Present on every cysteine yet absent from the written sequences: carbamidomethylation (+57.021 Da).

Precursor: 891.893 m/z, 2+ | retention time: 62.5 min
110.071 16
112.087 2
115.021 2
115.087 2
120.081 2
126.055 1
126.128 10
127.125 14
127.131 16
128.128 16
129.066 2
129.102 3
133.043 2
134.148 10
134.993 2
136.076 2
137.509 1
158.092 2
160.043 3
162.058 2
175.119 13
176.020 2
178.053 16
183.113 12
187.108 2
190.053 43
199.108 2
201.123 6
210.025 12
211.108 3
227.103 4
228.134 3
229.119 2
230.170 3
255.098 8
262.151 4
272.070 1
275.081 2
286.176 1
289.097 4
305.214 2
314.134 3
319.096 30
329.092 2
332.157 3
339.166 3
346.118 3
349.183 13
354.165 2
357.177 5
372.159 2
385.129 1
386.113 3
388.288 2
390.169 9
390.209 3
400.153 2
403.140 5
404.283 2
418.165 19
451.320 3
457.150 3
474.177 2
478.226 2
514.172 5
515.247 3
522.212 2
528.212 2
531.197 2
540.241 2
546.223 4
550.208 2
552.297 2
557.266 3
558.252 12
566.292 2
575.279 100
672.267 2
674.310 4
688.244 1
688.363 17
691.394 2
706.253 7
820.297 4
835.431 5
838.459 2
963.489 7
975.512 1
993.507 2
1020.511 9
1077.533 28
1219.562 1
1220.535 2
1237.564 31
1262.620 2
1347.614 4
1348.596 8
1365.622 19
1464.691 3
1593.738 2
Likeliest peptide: [+42.0106]-M[+15.9949]EVQCGGAGFIPESSR
P(correct): 99%
Matched intensity: 70% | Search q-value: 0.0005 | Source protein: GTPase IMAP family member 4 (Gimap4, Q99JY3) | Protein positions: 1-16 | Protein's organism: Mus musculus | Neutral mass: 1781.771 Da | Stretches of unproven order: A8-G9
Matched peaks: 112.087: R-NH3 immonium, 120.081: F immonium, 129.066: internal-GA, 133.043: C(cam) immonium, 158.092: y1-NH3, 162.058: a1, 175.119: y1, 190.053: b1, 199.108: internal-PE-CO, 201.123: internal-EV-CO, 211.108: internal-EV-H2O, 227.103: internal-PE, 228.134: internal-VQ, 229.119: internal-EV, 255.098: b2-CH4SO, 262.151: y2, 275.081: internal-CGG, 289.097: internal-QC, 314.134: internal-PES, 319.096: b2, 332.157: y3-NH3, 339.166: internal-EVQ-H2O, 346.118: internal-QCG, 349.183: y3, 354.165: b3-CH4SO, 357.177: internal-EVQ, 390.169: a3, 400.153: b3-H2O, 403.140: internal-QCGG, 418.165: b3, 478.226: y4, 528.212: b4-H2O, 546.223: b4, 557.266: y5-H2O, 558.252: y5-NH3, 575.279: y5, 674.310: y13-H2O(2+), 688.244: b5-H2O, 688.363: y6, 706.253: b5, 820.297: b7, 835.431: y7, 963.489: y9, 1020.511: y10, 1077.533: y11, 1219.562: y12-H2O, 1220.535: y12-NH3, 1237.564: y12, 1347.614: y13-H2O, 1348.596: y13-NH3, 1365.622: y13, 1464.691: y14, 1593.738: y15

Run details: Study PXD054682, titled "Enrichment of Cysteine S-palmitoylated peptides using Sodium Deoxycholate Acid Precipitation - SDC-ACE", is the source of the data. The study's record names Acyrthosiphon pisum and Mus musculus. Recorded for this sample: material: tissue membrane protein fraction (pooled TMT mix of six tissues); tmt channels: kidney, heart, brain, liver, brown adipose tissue, white adipose tissue (2 replicates each), tissue mixture; extract: SDC-ACE enriched de-palmitoylated peptides; method: TMTpro labelling, high pH RP fractionation, Orbitrap Exploris 480, HCD; fraction: high pH fraction 03. Digested with trypsin. The spectra were recorded with HCD fragmentation.